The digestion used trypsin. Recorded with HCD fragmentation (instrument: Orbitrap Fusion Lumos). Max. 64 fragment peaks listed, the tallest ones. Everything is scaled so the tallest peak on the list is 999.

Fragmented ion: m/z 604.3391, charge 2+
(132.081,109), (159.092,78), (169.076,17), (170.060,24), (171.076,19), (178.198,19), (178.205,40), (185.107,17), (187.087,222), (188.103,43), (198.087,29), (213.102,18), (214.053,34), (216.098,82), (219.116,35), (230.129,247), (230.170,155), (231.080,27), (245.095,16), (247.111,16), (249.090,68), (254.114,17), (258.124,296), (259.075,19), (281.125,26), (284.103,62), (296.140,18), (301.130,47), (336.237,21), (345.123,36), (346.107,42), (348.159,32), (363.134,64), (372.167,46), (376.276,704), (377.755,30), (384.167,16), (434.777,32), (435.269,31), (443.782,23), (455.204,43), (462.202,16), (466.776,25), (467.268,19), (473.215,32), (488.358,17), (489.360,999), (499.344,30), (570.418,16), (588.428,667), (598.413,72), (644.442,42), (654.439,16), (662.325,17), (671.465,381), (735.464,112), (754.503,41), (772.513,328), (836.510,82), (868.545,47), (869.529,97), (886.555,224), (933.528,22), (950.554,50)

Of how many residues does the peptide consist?
Residues: 8.

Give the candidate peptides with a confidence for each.
AWNTM[+15.9949]VLK[+229.1629] (0.99)

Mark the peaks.
489.360 [y2+], 376.276 [y1+], 588.428 [y3+], 671.465 [y4-CH4SO+], 772.513 [y5-CH4SO+], 258.124 [b2+], 230.129 [a2+], 886.555 [y6-CH4SO+], 230.170 [intact tag], 735.464 [y4+], 836.510 [y5+], 216.098 [NT internal], 159.092 [immonium W], 249.090 [TM[+15.9949] internal], 363.134 [NTM[+15.9949] internal], 950.554 [y6+], 301.130 [WN internal], 372.167 [b3+], 455.204 [b4-H2O+], 188.103 [NT-CO internal], 345.123 [NTM[+15.9949]-H2O internal], 219.116 [M[+15.9949]V-CO internal], 473.215 [b4+], 348.159 [TM[+15.9949]V internal], 198.087 [NT-H2O internal], 231.080 [TM[+15.9949]-H2O internal], 466.776 [y6-H2O++], 933.528 [y6-NH3+], 467.268 [y6-NH3++], 247.111 [M[+15.9949]V internal], 462.202 [NTM[+15.9949]V internal], 570.418 [y3-H2O+]